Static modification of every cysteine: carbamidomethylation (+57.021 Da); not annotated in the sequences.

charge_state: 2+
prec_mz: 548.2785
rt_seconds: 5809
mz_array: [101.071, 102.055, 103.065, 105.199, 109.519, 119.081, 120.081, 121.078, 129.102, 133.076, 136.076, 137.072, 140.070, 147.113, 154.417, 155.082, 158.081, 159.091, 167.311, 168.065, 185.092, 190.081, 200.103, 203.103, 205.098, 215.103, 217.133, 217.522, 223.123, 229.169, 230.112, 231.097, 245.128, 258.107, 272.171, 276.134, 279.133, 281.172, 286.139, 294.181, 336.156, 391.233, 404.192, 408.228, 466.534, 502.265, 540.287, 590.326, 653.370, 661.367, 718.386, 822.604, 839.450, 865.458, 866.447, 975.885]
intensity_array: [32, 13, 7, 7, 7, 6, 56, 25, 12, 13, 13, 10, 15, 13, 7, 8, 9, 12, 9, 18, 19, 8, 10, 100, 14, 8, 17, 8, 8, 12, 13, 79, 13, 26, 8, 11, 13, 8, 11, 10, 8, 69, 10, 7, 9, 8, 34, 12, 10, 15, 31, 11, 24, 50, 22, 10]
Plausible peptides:
1) TEFGAAQPFK: confident, 99%
PTMs: none
Chemical formula: C51H74N12O15
Calculated mass: 1094.5397 Da
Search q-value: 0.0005
Assigned peaks: 147.113 -> y(1) | 294.181 -> y(2) | 391.233 -> y(3) | 590.326 -> y(5) | 661.367 -> y(6) | 718.386 -> y(7) | 865.458 -> y(8) | 231.097 -> b(2) | 129.102 -> y(1)-H2O | 502.265 -> y(4)-NH3 | 203.103 -> a(2) | 200.103 -> int AQ | 205.098 -> int FG | 217.133 -> int PF-CO | 245.128 -> int PF | 276.134 -> int FGA | 101.071 -> immonium Q | 102.055 -> immonium E | 120.081 -> immonium F

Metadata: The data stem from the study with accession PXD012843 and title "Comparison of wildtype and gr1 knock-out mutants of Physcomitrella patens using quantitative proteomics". Source organism: Physcomitrium patens. Conditions of this sample: material: protonema; treatment: low light; mixed genotypes: wild type background (plastid roGFP2 sensor line) and gr1 knockout. Protease: trypsin. MS2 spectra: HCD, acquired on Q Exactive.